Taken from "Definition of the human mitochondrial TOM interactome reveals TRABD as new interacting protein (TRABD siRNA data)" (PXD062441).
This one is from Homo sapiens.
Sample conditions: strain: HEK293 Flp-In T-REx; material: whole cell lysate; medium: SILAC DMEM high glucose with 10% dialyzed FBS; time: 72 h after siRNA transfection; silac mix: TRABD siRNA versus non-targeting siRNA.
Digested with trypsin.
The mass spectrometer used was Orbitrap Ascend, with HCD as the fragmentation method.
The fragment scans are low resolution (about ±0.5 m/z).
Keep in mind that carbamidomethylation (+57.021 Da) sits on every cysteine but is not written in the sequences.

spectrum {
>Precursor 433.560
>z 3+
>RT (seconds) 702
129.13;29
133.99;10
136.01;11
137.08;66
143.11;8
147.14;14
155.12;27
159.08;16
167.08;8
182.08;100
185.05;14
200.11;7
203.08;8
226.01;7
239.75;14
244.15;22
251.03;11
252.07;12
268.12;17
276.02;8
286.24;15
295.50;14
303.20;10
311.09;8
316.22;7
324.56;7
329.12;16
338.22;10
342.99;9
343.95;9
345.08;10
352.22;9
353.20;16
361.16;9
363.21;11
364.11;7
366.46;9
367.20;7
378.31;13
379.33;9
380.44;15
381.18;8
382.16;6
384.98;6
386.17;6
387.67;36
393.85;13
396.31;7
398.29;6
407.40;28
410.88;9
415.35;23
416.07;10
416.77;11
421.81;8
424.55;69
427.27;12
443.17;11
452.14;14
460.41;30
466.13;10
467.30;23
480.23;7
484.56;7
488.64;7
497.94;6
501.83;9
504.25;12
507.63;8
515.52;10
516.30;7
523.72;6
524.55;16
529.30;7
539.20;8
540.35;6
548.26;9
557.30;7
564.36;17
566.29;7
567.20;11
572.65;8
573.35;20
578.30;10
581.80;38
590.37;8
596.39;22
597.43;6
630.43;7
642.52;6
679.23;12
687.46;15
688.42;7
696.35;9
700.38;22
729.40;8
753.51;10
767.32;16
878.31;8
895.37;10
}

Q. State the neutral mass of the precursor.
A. The expression (m/z − 1.00728) × 3 evaluates to 1297.658 Da.

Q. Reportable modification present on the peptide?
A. Yes, namely a heavy SILAC label on K1 and a heavy SILAC label on K11.

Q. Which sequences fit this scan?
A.
- K[Label:13C(6)15N(2)]DAENHEAQLK[Label:13C(6)15N(2)] (confidence 0.99)

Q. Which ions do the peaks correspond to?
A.
y1-H2O	137.08
y1	155.12
b2	252.07
y2	268.12
b6^2+	352.22
y6^2+	367.20
y3	396.31
b7^2+	416.77
y7^2+	424.55
b4 or b8^2+	452.14
y4	467.30
y9^2+	524.55
b5	566.29
y10^2+	581.80
y5	596.39
y5 13C	597.43

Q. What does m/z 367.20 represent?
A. Identity of m/z 367.20: y6^2+ - the last 6 residues (HEAQLK), charge 2+.